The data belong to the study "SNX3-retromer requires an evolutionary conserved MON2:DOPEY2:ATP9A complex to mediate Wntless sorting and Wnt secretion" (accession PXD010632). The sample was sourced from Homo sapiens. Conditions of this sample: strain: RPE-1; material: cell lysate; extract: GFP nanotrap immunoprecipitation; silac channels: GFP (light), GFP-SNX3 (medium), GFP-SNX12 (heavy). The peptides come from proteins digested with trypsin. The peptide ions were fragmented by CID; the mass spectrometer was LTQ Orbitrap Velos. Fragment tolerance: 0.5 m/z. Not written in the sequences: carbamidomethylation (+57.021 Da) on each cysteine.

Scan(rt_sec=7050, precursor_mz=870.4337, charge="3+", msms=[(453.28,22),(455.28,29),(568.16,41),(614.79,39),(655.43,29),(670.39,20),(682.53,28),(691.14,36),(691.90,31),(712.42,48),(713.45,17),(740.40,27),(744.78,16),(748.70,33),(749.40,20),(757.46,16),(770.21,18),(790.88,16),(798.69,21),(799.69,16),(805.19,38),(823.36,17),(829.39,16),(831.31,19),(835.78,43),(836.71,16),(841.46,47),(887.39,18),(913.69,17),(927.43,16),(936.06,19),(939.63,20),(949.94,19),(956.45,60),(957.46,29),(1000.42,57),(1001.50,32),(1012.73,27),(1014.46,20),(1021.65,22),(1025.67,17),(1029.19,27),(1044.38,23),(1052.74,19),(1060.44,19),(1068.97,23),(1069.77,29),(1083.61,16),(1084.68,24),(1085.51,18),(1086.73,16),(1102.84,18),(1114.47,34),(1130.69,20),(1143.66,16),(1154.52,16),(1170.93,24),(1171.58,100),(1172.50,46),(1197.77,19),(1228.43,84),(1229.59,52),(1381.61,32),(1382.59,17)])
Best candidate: VVGQQDLM(ox)INNPLSQDEGSLWNK(+8)
Probability: 99%
Calculated monoisotopic mass: 2608.2683 Da
Precursor mass error: +4.2 ppm
Intensity explained: 58%
Cleavages seen: 14 of 22
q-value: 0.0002
Taxon: Homo sapiens
Peak labels: y3 455.28; y4 568.16; b11 2+ 614.79; y5 655.43; y12 2+ 691.14; y6 712.42; y6 isotope 713.45; b7 740.40; y13 2+ 748.70; y14 2+ 805.19; y7-H2O 823.36; y7 841.46; b8 887.39; b17 2+ 949.94; y8 956.45; y8 isotope 957.46; b9 1000.42; b9 isotope 1001.50; b19 2+ 1021.65; y9 1084.68; y9 isotope 1085.51; b10 1114.47; y10-NH3 1154.52; b21 2+ 1170.93; y10 1171.58; y10 isotope 1172.50; b22 2+ or b11 1228.43; y12 1381.61; y12 isotope 1382.59